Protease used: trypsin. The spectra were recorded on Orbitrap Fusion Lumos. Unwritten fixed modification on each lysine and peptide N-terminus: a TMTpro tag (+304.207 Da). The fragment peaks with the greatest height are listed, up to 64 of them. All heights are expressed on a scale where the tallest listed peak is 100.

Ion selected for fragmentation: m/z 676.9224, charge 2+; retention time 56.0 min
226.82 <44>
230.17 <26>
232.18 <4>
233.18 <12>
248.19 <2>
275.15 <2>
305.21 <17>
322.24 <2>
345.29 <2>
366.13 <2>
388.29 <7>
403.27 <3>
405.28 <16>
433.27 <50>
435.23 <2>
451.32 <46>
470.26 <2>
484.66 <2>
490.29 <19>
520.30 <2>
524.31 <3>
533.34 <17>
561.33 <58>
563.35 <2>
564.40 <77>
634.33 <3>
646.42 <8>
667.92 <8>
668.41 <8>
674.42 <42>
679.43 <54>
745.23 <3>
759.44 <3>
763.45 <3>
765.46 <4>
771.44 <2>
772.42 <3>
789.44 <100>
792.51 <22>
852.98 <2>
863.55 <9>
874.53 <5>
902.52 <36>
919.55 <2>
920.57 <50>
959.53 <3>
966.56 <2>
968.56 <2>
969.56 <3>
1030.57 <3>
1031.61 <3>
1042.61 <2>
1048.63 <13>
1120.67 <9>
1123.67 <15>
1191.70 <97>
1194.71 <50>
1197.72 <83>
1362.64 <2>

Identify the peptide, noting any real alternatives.
QGAIDLK 99%

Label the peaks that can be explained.
305.21  cleaved tag
405.28  a(1)
433.27  b(1)
451.32  y(1)
490.29  b(2)
533.34  a(3)
561.33  b(3)
564.40  y(2)
646.42  a(4)
667.92  precursor-H2O(2+)
668.41  precursor-NH3(2+)
674.42  b(4)
679.43  y(3)
771.44  b(5)-H2O
772.42  b(5)-NH3
789.44  b(5)
792.51  y(4)
863.55  y(5)
874.53  a(6)
902.52  b(6)
920.57  y(6)

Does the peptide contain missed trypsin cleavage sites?
Zero.

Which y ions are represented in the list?
y1, y2, y3, y4, y5 and y6.